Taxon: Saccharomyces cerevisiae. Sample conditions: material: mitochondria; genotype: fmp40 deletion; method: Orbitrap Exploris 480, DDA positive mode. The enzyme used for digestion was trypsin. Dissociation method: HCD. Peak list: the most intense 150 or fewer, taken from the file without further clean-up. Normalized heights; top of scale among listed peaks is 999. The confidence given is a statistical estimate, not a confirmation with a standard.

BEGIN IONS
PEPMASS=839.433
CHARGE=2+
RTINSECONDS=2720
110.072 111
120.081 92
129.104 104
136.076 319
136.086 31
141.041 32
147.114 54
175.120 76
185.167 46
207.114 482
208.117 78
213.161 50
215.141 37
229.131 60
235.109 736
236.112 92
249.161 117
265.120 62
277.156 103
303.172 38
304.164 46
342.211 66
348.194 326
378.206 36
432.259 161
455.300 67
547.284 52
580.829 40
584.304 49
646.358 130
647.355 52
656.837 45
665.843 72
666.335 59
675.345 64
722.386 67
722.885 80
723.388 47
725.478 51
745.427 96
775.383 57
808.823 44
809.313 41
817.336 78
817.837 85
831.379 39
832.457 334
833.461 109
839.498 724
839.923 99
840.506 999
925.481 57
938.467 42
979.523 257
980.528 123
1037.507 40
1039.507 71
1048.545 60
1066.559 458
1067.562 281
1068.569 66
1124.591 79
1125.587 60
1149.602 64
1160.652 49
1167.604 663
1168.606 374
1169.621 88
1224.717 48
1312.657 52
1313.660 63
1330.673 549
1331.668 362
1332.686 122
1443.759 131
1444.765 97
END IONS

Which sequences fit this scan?
AYIYTSFSVVDREK
Probability correct: 99%
Could also be: -

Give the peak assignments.
120.081 [imm. F], 129.104 [y1-H2O], 136.076 [imm. Y], 147.114 [y1], 207.114 [a2], 208.117 [a2 M+1], 235.109 [b2], 236.112 [b2 M+1], 249.161 [int(YI-CO)], 265.120 [int(YT)], 277.156 [int(YI)], 348.194 [b3], 378.206 [int(IYT)], 432.259 [y3], 547.284 [y4], 584.304 [y10(2+)], 646.358 [y5], 656.837 [y11-H2O(2+)], 665.843 [y11(2+)], 722.386 [y12(2+)], 722.885 [y12(2+) M+1], 723.388 [y12(2+) M+2], 745.427 [y6], 832.457 [y7], 833.461 [y7 M+1], 979.523 [y8], 980.528 [y8 M+1], 1048.545 [y9-H2O], 1066.559 [y9], 1067.562 [y9 M+1], 1068.569 [y9 M+2], 1149.602 [y10-H2O], 1167.604 [y10], 1168.606 [y10 M+1], 1312.657 [y11-H2O], 1313.660 [y11-NH3], 1330.673 [y11], 1331.668 [y11 M+1], 1443.759 [y12], 1444.765 [y12 M+1]

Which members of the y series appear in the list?
y1, y3, y4, y5, y6, y7, y8, y9, y10, y11 and y12.

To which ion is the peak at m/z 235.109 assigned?
Ion b2 is the peak at m/z 235.109: the first 2 residues (AY), charge 1+.

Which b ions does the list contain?
b2 and b3.